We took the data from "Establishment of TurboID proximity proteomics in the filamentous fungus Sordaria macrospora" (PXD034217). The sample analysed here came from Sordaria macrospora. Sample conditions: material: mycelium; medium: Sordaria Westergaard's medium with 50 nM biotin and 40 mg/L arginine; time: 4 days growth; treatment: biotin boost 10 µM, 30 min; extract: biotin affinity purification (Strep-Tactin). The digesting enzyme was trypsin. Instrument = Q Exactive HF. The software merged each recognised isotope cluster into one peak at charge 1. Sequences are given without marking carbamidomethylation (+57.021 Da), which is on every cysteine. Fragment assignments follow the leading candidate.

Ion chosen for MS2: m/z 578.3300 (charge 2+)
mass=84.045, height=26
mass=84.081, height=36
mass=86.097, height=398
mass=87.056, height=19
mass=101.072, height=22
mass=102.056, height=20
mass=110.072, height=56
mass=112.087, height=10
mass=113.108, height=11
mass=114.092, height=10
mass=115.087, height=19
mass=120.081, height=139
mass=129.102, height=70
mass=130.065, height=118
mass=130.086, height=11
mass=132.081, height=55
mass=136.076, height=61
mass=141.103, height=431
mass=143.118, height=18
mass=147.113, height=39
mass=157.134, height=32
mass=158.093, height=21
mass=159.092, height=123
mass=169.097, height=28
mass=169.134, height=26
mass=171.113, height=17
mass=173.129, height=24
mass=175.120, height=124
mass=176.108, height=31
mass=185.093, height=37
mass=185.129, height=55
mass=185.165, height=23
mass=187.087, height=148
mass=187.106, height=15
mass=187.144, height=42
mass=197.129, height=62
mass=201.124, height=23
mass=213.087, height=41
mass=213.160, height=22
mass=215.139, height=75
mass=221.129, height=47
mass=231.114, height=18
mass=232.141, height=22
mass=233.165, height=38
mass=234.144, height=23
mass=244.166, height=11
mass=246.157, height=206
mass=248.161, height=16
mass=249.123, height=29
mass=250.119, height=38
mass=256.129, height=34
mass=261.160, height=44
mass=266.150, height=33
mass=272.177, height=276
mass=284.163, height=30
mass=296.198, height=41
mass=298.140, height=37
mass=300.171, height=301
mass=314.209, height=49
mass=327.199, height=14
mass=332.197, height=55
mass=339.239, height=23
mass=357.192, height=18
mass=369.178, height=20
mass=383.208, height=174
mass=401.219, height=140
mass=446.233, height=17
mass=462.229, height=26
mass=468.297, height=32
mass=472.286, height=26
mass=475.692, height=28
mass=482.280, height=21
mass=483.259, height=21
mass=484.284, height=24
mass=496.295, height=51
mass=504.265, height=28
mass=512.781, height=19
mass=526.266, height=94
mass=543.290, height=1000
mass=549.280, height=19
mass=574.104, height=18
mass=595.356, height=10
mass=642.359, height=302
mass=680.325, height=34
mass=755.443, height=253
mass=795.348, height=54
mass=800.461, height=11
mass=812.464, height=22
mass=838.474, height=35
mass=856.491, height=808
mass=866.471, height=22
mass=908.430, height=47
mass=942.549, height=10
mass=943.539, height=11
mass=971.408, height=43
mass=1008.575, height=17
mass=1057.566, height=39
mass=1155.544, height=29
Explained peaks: 175.120 = y1; 246.157 = y2; 446.233 = y4; 543.290 = y5; 642.359 = y6; 755.443 = y7; 856.491 = y8; 300.171 = b2; 401.219 = b3; 158.093 = y1-NH3; 357.192 = y3-H2O; 526.266 = y5-NH3; 838.474 = y8-H2O; 512.781 = y9-H2O^2; 383.208 = b3-H2O; 496.295 = b4-H2O; 595.356 = b5-H2O; 272.177 = a2; 141.103 = PA-CO internal; 169.097 = PA internal; 169.134 = VP-CO internal; 185.165 = LV-CO internal; 187.144 = TL-CO internal; 197.129 = VP internal; 213.160 = LV internal; 215.139 = TL internal; 296.198 = TLV-H2O internal; 298.140 = PAE internal; 314.209 = TLV internal; 369.178 = PAEA internal; 84.045 = E-H2O immonium; 86.097 = L/I immonium; 102.056 = E immonium; 112.087 = R-NH3 immonium; 159.092 = W immonium
Best hit: LWTLVPAEAR, probability 0.99
PTMs: none
Elemental formula: C54H86N14O14
Calculated mass: 1154.6448 Da
Explained intensity: 71%
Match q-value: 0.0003
Organism: Sordaria macrospora